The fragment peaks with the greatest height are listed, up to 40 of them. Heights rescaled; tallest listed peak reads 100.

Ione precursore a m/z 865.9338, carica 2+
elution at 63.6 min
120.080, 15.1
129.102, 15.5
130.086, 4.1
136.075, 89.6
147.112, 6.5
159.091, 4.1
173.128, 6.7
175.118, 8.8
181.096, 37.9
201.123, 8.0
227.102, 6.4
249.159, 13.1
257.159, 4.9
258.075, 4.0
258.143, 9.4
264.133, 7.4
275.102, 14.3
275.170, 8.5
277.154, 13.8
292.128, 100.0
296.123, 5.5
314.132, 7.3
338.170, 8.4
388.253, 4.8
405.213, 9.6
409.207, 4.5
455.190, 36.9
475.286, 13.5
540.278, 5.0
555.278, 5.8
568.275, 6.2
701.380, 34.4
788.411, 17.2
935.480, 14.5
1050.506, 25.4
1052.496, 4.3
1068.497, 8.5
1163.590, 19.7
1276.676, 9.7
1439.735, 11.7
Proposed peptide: YQYLIDFSPESIQK
Confidence: 99%
Other candidates: nothing close
Modifications: none; Chemical formula: C81H119N17O25; Monoisotopic mass: 1729.8563 Da; Explained intensity: 87%; Cleavages seen: 11 of 13; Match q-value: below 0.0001; Source protein: 2-hydroxyacid dehydrogenase (PHATRDRAFT_48946, B7G8Z0); Protein's organism: Phaeodactylum tricornutum; Measured neutral mass: 1729.853 Da
Matched peaks: 147.112 y1, 275.170 y2, 388.253 y3, 475.286 y4, 701.380 y6, 788.411 y7, 935.480 y8, 1050.506 y9, 1163.590 y10, 1276.676 y11, 1439.735 y12, 292.128 b2, 455.190 b3, 568.275 b4, 129.102 y1-H2O, 130.086 y1-NH3, 257.159 y2-H2O, 258.143 y2-NH3, 275.102 b2-NH3, 264.133 a2, 540.278 a4, 173.128 int SI-CO, 201.123 int SI, 227.102 int PE, 249.159 int YL-CO, 277.154 int YL, 296.123 int SPE-H2O, 314.132 int SPE, 405.213 int QYL, 555.278 int PESIQ, 120.080 immonium F, 136.075 immonium Y

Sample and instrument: Organism(s): Phaeodactylum tricornutum. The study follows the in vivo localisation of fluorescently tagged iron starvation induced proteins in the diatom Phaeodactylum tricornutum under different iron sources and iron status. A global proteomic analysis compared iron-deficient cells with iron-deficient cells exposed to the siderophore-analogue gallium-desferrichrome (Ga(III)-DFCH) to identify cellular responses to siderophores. Proteins were cut into peptides with trypsin. Instrument: Q Exactive Plus.